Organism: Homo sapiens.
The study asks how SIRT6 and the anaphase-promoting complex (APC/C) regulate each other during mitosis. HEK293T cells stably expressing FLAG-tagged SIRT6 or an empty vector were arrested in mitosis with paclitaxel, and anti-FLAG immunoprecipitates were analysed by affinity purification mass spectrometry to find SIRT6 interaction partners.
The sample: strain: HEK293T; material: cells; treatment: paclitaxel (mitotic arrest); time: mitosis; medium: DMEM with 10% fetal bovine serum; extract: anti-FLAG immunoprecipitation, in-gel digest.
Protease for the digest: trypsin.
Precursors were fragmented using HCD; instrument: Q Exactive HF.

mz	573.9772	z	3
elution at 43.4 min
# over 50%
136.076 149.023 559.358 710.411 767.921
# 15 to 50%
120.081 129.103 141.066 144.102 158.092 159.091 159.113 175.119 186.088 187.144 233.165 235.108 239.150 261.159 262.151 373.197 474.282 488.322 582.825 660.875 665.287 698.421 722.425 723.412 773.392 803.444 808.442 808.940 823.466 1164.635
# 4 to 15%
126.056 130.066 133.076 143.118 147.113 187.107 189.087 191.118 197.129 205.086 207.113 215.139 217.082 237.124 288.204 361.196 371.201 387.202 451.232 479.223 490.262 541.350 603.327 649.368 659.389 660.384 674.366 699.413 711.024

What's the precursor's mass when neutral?
1718.910 Da, obtained as 3 × (m/z − 1.00728).

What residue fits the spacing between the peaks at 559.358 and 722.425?
The two peaks differ by 163.067; this matches tyrosine (Y), residue mass 163.063.

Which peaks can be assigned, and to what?
120.081 → immonium F
136.076 → immonium Y
158.092 → a2
175.119 → y1
186.088 → b2
207.113 → int(YA-CO)
235.108 → int(YA)
288.204 → y2
488.322 → y4
541.350 → y5-H2O
559.358 → y5
582.825 → y10²⁺
660.875 → y11²⁺
710.411 → y12²⁺
722.425 → y6
767.921 → y13²⁺
803.444 → y14²⁺
823.466 → y7
1164.635 → y10

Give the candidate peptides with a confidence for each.
NADVRPPFTYASLIR
Conf.: high

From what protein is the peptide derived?
Forkhead box protein P4 (FOXP4, Q8IVH2), residues 463 to 477.

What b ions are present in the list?
b2.

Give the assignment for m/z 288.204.
It is y2 at m/z 288.204: the last 2 residues (IR), charge 1+.

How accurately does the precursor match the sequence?
The computed m/z is 573.9774; the error is therefore -0.4 ppm.